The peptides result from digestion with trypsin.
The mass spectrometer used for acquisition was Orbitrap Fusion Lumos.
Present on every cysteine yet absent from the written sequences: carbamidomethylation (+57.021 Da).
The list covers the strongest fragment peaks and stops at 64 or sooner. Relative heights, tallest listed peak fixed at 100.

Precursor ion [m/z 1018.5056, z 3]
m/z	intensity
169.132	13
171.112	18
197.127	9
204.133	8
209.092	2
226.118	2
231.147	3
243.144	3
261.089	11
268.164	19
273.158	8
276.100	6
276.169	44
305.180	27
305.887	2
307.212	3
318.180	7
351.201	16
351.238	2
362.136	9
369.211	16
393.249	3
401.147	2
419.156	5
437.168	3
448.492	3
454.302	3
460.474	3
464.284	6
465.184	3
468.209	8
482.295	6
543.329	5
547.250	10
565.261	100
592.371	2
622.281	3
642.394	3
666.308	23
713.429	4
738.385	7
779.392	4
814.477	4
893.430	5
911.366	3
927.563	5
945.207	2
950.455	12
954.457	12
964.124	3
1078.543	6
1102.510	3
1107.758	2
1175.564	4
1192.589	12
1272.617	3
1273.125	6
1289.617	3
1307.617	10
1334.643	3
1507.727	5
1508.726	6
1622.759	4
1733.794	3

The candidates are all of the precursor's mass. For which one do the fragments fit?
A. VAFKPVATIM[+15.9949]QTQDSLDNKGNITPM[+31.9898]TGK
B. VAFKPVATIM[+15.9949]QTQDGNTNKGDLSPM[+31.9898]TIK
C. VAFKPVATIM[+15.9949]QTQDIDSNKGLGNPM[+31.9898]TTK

(A)
Ion matches (b and y): 21 for A, 10 for B and 14 for C.

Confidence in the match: 0.85
Peak annotations:
169.132 → int PV-CO
171.112 → b2
197.127 → int PV
204.133 → y2
243.144 → int NK
261.089 → int PM[+31.9898]
268.164 → int PVA
276.100 → int M[+15.9949]Q
276.169 → int FK
305.180 → y3
318.180 → b3
362.136 → int TPM[+31.9898]
369.211 → int PVAT
419.156 → int PM[+31.9898]TG
464.284 → b9++
468.209 → y4
482.295 → int PVATI
543.329 → b5
547.250 → y5-H2O
565.261 → y5
642.394 → b6
666.308 → y6
713.429 → b7
779.392 → y7
814.477 → b8
893.430 → y8
927.563 → b9
950.455 → y9
1078.543 → y10
1175.564 → y11-NH3
1192.589 → y11
1289.617 → y12-H2O
1307.617 → y12
1507.727 → y14
1508.726 → y14 M+1
1622.759 → y15
1733.794 → y16-NH3